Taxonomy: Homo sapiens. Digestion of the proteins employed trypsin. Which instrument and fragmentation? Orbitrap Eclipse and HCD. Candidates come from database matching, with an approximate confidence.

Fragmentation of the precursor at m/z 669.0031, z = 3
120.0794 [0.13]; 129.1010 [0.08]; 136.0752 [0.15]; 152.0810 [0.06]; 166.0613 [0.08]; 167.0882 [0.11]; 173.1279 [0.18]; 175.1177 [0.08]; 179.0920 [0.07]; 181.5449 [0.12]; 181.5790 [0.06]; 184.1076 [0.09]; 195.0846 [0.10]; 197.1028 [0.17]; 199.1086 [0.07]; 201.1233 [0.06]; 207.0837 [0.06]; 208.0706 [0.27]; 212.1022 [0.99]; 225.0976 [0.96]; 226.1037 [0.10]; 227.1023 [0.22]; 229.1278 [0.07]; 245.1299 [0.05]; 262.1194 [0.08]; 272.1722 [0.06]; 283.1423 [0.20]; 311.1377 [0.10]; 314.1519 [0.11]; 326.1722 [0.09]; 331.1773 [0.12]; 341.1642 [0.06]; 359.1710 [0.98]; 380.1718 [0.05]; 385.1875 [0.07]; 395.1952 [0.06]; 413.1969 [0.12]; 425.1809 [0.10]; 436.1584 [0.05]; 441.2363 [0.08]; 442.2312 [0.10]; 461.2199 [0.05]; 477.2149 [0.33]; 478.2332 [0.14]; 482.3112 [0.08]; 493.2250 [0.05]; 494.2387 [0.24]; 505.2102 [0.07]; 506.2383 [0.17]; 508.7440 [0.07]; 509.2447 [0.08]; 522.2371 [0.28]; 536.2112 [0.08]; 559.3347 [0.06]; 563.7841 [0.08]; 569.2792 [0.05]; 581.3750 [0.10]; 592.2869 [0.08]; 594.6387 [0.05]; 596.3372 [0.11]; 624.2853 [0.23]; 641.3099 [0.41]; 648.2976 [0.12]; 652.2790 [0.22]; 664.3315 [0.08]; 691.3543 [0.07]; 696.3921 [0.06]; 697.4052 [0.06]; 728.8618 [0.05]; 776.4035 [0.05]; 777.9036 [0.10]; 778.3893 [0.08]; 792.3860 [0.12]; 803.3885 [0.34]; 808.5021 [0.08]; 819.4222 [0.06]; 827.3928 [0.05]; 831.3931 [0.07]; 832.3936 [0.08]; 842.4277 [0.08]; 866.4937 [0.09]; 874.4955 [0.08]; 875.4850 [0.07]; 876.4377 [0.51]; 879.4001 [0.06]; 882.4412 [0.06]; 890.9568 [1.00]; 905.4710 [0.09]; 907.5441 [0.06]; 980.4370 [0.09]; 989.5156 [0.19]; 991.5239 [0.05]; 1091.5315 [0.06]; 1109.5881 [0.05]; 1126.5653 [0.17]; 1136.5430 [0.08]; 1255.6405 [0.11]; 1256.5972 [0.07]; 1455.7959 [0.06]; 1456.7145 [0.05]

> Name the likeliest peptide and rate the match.
SHPEVSIEHLGQVVQCSR (firm, 99%)

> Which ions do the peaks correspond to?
[(175.1177, "y1"), (493.2250, "y4"), (592.2869, "y5"), (691.3543, "y6"), (819.4222, "y7"), (876.4377, "y8"), (989.5156, "y9"), (1126.5653, "y10"), (563.7841, "y10++"), (1255.6405, "y11"), (777.9036, "y14++"), (842.4277, "y15++"), (890.9568, "y16++"), (225.0976, "b2"), (226.1037, "b4++"), (508.7440, "b9++"), (882.4412, "y16-NH3++"), (207.0837, "b2-H2O"), (197.1028, "a2"), (326.1722, "internal PEV"), (509.2447, "b9++ iso1")]